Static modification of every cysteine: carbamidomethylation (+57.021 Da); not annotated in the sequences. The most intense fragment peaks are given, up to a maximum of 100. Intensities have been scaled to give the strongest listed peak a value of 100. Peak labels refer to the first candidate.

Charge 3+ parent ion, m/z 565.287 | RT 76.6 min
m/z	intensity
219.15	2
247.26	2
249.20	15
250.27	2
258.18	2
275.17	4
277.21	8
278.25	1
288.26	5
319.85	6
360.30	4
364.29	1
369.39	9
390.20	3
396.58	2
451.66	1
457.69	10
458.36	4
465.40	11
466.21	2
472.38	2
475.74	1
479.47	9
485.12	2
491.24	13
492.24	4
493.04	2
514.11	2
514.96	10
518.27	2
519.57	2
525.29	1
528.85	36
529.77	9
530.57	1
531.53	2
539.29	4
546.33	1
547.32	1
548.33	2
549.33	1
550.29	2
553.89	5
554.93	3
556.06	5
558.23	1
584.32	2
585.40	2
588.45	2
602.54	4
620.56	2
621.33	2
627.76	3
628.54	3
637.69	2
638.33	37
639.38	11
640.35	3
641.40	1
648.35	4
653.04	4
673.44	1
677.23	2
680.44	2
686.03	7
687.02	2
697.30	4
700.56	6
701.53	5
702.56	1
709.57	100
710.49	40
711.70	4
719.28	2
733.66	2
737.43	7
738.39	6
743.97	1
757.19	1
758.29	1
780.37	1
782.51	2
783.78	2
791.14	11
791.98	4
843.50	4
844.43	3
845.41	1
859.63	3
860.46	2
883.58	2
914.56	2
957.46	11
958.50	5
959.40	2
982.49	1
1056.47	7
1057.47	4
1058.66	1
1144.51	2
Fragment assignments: y2 +QK (275.17); y3 +D (390.20); y4 +T (491.24); y5 +F (638.33); y6 +V (737.43); y6 2+ (369.39); y10 2+ (627.76); y11 2+ +Y (709.57); y12 2+ +Y (791.14); b2 +LY (277.21); b5 +YKE (697.30); b7 +PY (957.46); b7 2+ (479.47); b8 +V (1056.47); b8 2+ (528.85); y2-NH3 (258.18); y5-NH3 (621.33); a2 (249.20); y4 iso1 (492.24); y5 iso1 (639.38); b7 iso1 (958.50); b8 iso1 (1057.47)
Suggested sequence: LYYKEPYVFTDQK
Confidence in the match: 0.99
Chemical formula: C82H116N16O23 | Intensity explained: 54% | Protein match: Excitatory amino acid transporter 2 (CGI_10012016, K1PHK7) | Location: 262-274 | Protein's organism: Magallana gigas | Observed mass: 1692.839 Da

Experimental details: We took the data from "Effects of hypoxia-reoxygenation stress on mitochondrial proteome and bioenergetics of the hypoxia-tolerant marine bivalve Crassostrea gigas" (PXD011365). The sample derives from Magallana gigas. Conditions of this sample: material: gill mitochondria; extract: phosphoprotein-enriched mitochondrial proteins. Digestion protease: trypsin. Fragmentation was carried out by CID. Fragment masses are of low resolution, good to about 0.5 m/z.